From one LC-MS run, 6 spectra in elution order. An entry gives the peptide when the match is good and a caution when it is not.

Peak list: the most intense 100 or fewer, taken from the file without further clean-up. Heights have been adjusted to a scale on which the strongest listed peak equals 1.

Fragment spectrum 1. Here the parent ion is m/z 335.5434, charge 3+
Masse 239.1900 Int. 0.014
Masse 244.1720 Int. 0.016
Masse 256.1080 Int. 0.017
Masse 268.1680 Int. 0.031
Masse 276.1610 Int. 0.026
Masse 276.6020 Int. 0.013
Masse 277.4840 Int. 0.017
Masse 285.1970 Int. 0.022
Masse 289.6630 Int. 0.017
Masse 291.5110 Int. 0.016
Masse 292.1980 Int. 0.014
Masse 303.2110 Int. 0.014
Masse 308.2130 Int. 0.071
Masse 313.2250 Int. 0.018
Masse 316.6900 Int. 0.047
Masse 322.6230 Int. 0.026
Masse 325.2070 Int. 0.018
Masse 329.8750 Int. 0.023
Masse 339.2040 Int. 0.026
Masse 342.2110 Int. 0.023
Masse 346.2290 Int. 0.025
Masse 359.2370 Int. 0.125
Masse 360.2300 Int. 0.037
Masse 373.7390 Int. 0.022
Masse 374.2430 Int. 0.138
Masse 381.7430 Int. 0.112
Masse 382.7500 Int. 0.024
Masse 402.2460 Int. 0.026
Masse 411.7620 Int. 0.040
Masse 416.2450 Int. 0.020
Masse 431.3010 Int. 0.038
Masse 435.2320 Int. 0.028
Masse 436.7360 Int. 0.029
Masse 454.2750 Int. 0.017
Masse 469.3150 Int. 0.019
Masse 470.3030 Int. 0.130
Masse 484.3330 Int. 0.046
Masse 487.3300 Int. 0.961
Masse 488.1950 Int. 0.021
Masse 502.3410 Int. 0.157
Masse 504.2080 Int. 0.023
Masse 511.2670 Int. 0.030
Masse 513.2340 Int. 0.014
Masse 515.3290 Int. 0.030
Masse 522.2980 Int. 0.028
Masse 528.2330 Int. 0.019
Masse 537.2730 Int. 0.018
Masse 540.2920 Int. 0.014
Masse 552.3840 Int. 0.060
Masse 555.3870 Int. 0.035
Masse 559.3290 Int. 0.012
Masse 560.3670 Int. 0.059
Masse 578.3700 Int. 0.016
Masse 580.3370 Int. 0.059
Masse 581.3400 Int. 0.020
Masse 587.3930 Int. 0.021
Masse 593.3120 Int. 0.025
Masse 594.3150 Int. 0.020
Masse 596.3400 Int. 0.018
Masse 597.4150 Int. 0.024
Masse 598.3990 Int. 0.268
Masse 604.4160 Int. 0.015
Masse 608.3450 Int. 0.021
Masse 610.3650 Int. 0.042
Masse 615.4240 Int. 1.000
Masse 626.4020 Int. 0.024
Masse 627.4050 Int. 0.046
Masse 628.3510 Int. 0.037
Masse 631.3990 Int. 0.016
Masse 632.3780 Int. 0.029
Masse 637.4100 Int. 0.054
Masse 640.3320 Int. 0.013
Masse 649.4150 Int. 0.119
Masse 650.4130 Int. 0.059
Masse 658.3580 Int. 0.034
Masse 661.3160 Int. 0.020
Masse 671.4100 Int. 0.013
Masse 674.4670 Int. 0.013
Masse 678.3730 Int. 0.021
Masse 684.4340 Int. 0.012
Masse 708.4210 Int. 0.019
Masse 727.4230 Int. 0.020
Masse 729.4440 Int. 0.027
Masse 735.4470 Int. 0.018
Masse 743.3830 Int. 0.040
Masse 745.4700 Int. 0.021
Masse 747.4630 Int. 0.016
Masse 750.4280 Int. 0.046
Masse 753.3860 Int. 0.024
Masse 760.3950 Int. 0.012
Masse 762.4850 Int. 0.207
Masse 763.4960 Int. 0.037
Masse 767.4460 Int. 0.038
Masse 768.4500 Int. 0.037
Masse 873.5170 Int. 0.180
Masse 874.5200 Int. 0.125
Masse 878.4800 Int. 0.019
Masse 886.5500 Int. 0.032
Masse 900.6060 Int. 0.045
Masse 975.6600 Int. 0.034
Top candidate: ELFKKRAL [very likely]
Calculated mass: 1003.6179 Da
Bonds covered: 5 of 7
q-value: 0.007
Organism: Homo sapiens
Assignments:
244.1720: y4²⁺
285.1970: KR internal
308.2130: y5²⁺
329.8750: prec-NH3³⁺
342.2110: y3-NH3
359.2370: y3
381.7430: y6²⁺
469.3150: y4-H2O
470.3030: y4-NH3
484.3330: KKRA internal
487.3300: y4
560.3670: FKKR internal
598.3990: y5-NH3
615.4240: y5
745.4700: y6-NH3
762.4850: y6
763.4960: y6+i
873.5170: b7
874.5200: b7+i

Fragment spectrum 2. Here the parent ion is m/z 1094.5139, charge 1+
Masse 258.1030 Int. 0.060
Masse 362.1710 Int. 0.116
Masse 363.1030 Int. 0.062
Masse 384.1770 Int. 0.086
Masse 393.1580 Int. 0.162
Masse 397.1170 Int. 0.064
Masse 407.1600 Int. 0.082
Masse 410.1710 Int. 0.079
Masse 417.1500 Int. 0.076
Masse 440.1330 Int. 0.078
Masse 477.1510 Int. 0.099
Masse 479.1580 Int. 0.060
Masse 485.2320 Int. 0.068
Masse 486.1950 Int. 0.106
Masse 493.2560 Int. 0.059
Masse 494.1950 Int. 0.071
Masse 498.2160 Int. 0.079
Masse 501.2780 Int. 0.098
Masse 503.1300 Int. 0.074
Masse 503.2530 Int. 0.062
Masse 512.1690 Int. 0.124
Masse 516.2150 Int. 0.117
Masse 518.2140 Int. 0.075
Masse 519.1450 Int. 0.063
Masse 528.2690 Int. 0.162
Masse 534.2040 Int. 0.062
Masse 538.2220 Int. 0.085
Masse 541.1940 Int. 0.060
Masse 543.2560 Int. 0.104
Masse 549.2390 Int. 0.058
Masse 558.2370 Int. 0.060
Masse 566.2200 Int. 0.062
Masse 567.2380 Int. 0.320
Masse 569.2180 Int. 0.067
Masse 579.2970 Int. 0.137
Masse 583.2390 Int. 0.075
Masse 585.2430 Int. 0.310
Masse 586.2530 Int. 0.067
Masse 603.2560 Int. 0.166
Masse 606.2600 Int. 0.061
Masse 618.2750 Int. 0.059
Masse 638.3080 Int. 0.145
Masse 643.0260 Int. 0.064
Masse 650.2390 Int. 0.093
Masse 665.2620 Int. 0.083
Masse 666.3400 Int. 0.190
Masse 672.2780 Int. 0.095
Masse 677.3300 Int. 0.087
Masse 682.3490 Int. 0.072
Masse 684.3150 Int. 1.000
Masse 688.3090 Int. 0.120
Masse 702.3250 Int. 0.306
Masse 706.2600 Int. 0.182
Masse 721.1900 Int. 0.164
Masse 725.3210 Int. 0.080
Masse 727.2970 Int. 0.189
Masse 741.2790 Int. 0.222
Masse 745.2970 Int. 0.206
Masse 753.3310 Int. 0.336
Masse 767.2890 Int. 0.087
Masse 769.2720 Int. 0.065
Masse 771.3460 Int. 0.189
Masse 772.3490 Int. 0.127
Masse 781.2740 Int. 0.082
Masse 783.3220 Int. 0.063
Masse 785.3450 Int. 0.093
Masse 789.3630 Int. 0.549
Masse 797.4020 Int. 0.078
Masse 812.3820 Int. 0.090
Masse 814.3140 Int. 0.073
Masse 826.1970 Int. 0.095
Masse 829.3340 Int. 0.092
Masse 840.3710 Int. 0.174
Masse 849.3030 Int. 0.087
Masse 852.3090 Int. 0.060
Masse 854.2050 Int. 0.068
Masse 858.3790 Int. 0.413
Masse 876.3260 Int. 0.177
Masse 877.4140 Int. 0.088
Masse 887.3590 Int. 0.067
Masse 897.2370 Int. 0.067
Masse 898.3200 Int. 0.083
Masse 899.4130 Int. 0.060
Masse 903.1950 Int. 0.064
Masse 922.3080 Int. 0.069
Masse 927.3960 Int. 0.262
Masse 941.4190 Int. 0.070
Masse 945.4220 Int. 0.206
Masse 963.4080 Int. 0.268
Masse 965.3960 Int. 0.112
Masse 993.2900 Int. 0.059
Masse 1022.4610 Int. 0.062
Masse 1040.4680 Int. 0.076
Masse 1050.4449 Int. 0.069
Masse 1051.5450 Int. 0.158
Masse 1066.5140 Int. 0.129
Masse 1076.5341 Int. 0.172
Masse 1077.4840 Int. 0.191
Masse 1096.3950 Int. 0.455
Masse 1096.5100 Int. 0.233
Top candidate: VEEASSVSSSL [very likely]
Calculated mass: 1093.5139 Da
Bonds covered: 6 of 10
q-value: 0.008
Organism: Homo sapiens
Assignments:
498.2160: b5-H2O
516.2150: b5
579.2970: y6
585.2430: b6-H2O
586.2530: b6-H2O+i
603.2560: b6
666.3400: y7
684.3150: b7-H2O
702.3250: b7
771.3460: b8-H2O
772.3490: b8-H2O+i
789.3630: b8
858.3790: b9-H2O
945.4220: b10-H2O
963.4080: b10
1076.5341: prec-H2O
1077.4840: prec-NH3

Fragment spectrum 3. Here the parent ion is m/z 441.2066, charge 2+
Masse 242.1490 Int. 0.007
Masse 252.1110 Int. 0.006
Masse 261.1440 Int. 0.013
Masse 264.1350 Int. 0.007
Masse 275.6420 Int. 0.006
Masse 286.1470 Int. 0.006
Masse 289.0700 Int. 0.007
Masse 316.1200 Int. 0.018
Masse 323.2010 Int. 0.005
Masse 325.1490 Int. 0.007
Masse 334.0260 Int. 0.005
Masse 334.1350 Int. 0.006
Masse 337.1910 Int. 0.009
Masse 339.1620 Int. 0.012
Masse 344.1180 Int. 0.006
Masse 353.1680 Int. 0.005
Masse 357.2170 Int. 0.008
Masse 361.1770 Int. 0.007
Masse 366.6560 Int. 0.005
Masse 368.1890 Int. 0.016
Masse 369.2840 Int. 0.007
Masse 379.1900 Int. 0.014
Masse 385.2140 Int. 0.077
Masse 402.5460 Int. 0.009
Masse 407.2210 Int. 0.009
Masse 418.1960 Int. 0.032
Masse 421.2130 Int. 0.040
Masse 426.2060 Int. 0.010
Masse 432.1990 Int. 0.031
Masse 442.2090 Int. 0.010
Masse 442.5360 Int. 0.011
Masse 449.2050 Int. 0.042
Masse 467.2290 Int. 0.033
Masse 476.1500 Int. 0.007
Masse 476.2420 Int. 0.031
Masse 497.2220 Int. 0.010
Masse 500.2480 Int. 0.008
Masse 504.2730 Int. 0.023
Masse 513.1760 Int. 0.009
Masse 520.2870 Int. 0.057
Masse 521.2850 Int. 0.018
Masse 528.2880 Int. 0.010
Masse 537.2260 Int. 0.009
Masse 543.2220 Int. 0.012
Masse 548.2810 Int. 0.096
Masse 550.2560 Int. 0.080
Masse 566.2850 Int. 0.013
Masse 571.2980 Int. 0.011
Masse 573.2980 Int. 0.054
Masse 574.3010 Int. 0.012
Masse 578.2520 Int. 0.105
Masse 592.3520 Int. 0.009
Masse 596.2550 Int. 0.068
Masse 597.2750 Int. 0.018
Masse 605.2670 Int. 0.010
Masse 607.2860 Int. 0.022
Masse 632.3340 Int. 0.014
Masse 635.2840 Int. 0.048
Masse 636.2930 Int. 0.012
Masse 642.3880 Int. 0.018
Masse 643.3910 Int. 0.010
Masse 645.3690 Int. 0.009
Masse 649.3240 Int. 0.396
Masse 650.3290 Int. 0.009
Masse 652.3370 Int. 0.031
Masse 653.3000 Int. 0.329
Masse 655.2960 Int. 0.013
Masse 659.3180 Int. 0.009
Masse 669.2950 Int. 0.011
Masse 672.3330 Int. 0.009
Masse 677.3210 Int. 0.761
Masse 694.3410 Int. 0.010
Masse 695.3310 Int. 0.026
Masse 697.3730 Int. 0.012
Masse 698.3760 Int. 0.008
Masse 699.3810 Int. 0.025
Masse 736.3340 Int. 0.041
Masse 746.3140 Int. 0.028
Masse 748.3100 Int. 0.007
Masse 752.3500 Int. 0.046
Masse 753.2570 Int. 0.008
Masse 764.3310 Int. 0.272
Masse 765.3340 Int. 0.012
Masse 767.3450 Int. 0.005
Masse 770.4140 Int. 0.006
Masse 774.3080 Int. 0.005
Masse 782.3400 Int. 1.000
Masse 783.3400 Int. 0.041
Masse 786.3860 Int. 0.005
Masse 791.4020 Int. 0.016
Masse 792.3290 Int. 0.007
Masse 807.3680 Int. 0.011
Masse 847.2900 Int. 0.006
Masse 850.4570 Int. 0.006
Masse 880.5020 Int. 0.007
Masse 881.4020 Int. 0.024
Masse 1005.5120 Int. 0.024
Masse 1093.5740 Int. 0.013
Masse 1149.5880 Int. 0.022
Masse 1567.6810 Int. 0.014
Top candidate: no peptide assigned

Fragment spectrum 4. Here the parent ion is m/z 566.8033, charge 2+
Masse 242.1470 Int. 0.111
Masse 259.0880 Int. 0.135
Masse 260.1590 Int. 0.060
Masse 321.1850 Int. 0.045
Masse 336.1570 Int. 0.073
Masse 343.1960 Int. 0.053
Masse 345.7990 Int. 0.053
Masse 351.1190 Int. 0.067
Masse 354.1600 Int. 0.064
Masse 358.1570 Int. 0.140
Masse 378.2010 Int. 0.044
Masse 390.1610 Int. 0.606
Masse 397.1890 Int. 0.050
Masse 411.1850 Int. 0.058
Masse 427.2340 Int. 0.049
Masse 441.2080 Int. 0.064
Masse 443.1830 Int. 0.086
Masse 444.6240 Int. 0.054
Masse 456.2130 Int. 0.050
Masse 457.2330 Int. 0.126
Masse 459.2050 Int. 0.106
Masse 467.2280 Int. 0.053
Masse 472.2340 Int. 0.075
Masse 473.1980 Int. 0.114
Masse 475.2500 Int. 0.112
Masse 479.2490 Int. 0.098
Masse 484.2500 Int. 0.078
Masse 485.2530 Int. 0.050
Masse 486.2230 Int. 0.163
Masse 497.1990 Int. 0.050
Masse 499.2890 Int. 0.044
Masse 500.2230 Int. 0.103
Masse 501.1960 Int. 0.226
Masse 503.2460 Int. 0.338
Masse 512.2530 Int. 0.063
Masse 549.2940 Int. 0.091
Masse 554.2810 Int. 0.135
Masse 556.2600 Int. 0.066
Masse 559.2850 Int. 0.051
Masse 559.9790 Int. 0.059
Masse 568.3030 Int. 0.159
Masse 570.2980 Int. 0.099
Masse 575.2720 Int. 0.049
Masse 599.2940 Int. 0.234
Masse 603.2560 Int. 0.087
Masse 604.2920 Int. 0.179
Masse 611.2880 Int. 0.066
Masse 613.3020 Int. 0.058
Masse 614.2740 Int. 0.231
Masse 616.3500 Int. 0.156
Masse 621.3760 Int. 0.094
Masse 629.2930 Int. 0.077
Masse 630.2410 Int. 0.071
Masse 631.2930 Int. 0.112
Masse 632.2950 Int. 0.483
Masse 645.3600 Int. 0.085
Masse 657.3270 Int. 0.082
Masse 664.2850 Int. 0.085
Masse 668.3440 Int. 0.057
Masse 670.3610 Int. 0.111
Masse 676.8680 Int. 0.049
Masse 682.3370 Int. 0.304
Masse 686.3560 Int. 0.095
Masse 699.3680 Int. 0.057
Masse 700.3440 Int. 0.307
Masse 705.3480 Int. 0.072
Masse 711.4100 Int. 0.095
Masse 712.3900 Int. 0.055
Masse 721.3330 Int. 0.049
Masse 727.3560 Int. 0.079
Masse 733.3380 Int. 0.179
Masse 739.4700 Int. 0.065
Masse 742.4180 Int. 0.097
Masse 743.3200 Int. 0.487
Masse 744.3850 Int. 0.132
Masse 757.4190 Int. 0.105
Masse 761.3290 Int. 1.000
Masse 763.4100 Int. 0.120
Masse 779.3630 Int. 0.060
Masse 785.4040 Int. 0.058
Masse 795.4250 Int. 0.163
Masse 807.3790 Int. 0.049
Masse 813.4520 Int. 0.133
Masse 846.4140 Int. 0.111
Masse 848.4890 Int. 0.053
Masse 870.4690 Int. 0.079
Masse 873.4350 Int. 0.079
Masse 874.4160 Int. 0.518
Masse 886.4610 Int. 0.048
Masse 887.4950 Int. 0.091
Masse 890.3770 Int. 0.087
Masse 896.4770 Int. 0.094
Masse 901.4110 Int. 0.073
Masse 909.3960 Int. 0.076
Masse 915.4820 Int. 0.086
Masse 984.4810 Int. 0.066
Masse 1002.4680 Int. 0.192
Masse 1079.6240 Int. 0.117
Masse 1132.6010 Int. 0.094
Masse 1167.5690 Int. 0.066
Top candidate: no peptide assigned

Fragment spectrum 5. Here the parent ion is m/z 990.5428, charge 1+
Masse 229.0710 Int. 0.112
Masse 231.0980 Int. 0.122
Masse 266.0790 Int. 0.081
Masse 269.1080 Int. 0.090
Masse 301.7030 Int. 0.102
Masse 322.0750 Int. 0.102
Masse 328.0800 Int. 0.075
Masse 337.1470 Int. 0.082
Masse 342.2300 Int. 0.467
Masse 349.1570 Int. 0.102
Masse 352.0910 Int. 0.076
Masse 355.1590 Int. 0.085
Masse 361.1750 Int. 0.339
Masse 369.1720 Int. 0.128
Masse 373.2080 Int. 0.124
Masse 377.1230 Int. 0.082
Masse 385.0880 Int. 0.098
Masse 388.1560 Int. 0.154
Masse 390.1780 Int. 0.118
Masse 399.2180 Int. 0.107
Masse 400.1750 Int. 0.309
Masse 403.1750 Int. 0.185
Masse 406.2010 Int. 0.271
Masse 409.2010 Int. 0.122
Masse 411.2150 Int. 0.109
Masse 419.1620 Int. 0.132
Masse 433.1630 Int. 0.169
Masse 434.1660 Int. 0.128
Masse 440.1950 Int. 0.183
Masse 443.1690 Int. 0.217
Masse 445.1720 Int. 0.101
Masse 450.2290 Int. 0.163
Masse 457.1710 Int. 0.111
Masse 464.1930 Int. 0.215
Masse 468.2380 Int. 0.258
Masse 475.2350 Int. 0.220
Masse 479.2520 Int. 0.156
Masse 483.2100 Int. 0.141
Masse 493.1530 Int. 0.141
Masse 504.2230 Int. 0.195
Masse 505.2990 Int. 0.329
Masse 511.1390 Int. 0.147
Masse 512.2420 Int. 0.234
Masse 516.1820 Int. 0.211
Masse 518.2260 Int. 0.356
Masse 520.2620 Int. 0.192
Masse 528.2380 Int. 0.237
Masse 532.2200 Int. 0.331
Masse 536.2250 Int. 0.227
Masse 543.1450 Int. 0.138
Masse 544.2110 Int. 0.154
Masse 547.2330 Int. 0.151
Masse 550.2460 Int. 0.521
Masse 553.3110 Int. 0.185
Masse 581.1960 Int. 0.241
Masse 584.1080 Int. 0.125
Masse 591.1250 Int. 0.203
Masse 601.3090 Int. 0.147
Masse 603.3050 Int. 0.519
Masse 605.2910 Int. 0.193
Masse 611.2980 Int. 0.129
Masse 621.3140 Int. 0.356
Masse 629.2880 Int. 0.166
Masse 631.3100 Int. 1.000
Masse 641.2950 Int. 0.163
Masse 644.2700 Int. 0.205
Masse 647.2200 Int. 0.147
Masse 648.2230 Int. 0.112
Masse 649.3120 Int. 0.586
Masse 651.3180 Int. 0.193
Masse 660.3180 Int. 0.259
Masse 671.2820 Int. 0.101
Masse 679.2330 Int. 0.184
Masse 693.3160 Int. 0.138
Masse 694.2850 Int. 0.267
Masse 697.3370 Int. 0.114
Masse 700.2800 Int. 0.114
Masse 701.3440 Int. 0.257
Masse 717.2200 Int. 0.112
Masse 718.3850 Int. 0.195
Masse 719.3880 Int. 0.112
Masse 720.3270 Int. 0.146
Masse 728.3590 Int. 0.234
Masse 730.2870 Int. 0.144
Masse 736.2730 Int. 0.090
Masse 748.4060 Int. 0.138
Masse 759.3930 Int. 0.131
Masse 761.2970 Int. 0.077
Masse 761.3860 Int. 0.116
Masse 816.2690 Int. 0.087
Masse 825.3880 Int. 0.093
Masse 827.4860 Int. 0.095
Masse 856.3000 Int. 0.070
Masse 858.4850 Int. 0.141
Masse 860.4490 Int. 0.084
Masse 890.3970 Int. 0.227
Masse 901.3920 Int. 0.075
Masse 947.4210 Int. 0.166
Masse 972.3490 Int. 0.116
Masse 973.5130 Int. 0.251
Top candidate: LEVGSYPIL [very likely]
Calculated mass: 989.5433 Da
Bonds covered: 4 of 8
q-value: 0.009
Organism: Homo sapiens
Assignments:
342.2300: y3
399.2180: b4
468.2380: b5-H2O
505.2990: y4
621.3140: a6
631.3100: b6-H2O
649.3120: b6
728.3590: b7-H2O
748.4060: y7
973.5130: prec-NH3

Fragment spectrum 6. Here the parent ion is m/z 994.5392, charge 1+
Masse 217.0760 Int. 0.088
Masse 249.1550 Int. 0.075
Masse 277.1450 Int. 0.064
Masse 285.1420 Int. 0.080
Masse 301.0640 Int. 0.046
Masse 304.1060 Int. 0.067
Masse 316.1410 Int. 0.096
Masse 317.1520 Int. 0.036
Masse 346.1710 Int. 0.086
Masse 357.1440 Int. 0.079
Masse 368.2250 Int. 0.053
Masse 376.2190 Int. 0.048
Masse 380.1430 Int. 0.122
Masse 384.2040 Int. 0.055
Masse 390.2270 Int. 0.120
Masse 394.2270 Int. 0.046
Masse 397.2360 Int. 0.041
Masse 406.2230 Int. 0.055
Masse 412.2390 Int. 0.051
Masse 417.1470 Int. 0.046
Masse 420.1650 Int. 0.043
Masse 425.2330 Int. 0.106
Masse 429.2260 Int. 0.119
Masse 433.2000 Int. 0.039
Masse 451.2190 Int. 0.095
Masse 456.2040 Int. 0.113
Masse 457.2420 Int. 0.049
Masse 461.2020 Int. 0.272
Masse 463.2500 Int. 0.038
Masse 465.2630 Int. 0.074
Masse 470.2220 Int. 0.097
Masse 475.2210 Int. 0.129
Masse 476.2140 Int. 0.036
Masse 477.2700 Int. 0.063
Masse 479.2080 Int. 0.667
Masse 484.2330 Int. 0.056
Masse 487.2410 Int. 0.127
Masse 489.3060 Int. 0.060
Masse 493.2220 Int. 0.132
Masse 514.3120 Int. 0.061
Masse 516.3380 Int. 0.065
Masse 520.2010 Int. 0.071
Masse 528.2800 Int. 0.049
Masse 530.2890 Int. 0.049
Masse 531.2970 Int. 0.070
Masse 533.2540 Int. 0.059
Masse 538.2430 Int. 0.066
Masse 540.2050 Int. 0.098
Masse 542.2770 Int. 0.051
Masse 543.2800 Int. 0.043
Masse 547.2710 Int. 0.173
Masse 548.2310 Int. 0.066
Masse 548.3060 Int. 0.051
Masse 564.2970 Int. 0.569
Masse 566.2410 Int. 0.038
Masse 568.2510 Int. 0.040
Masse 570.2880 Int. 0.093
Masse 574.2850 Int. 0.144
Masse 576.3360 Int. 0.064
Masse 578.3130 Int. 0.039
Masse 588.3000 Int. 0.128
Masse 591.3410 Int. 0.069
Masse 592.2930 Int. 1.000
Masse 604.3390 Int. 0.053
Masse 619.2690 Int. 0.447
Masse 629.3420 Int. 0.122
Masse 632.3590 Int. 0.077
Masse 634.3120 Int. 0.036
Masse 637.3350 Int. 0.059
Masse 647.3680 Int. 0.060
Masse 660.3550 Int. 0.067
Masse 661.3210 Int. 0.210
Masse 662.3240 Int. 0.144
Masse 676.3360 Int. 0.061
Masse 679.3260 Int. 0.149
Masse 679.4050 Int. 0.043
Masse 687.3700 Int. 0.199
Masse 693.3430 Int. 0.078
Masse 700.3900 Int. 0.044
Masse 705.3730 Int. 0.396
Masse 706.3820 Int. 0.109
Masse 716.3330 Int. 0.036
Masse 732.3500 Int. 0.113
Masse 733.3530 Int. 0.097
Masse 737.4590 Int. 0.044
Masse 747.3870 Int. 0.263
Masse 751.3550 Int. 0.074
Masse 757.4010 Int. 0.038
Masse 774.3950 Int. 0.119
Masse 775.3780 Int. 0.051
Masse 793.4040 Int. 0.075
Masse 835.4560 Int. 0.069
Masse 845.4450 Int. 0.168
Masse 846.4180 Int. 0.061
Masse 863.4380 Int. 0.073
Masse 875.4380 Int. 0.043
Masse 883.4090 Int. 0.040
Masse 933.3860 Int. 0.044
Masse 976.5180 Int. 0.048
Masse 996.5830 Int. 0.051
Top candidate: SEVYLLSAL [very likely]
Calculated mass: 993.5383 Da
Bonds covered: 6 of 8
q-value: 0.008
Organism: Homo sapiens
Assignments:
217.0760: b2
316.1410: b3
376.2190: VYL internal
451.2190: a4
461.2020: b4-H2O
477.2700: YLLS internal
479.2080: b4
489.3060: VYLL internal
516.3380: y5
564.2970: a5
574.2850: b5-H2O
592.2930: b5
679.4050: y6
687.3700: b6-H2O
705.3730: b6
706.3820: b6+i
774.3950: b7-H2O
835.4560: a8
845.4450: b8-H2O
863.4380: b8
976.5180: prec-H2O

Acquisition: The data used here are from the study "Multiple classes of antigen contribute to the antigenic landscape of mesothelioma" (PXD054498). Organism(s): Homo sapiens. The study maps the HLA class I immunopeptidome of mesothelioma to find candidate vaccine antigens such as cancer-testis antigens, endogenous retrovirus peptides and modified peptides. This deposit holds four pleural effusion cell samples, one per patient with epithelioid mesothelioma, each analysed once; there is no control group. Keep in mind that nobody digested this sample with a protease before measuring it. Spectra were acquired on Bruker Daltonics timsTOF series.